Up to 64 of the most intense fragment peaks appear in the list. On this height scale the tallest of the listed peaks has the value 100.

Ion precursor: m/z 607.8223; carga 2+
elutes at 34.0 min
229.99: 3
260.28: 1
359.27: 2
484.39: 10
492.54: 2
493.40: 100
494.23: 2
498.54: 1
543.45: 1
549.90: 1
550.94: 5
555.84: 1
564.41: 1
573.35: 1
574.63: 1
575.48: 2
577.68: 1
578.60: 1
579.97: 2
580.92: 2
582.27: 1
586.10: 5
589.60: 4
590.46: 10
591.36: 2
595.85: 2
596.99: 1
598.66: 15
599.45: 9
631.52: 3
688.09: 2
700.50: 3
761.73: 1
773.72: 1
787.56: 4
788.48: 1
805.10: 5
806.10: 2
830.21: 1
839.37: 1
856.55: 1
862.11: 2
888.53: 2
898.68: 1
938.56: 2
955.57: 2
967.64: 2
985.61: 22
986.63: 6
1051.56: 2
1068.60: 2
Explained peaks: b2 (229.99), y9-H2O(2+) (484.39), y9(2+) (493.40), y10(2+) (550.94), precursor-H2O(2+) (598.66), y6 (700.50), y7 (787.56), y7+i (788.48), y8 (888.53), b9 (955.57), y9 (985.61), y9+i (986.63), b10 (1068.60)
Suggested sequence: NDPTSNNLVIK
Reliability: 0.99
PTMs: none
Elemental formula: C51H87N15O19
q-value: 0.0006
Protein match: ABC-2 type transport system permease protein (SAMN02745229_03653, A0A1M6E427)
Order not fixed by the main ion series: N6-V9

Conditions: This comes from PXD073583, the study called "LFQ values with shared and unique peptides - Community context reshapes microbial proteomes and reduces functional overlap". Experimental condition: medium: YCFA medium. Protease: trypsin. Fragmentation | CID. Fragment masses are of low resolution, good to about 0.5 m/z.